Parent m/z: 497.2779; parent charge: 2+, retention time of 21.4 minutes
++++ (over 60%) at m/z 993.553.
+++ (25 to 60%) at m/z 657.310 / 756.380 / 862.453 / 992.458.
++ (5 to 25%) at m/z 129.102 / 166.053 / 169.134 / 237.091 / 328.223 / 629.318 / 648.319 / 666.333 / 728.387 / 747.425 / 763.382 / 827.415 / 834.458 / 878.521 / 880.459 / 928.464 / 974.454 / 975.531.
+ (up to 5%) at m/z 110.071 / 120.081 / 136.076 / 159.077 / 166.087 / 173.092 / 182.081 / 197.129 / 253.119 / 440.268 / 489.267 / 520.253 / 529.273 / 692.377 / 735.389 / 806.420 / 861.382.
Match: DERKHPVL (very strong, 99%)
Mods: none
Theoretical neutral mass: 992.5403 Da
Precursor error: +0.9 ppm
Bonds covered: 5 of 7
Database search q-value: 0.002
Organism: Homo sapiens
Precursor neutral mass: 992.541 Da
Order taken from the database: E2-K4
Fragment assignments: Imm-H (110.071), y(3) (328.223), b(4) (529.273), b(5)-H2O (648.319), b(5) (666.333), a(6) (735.389), b(6) (763.382), a(7) (834.458), b(7) (862.453), y(7) (878.521), precursor (993.553)
Likely co-fragmented peptide: ERFSHVAM[+15.9949]/2 at m/z 496.73, with y(1) (166.053), y(2) (237.091), b(4) (520.253), b(5) (657.310), b(6) (756.380), b(7) (827.415)

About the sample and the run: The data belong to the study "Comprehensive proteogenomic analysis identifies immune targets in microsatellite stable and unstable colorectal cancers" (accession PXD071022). Organism(s): Homo sapiens. Sample conditions: material: primary tumor tissue (colon); clinical group: colorectal adenocarcinoma; extract: HLA class I peptides (W6/32 immunoprecipitation). Enzyme field: none; sample not digested. Note that the instrument was Orbitrap Ascend.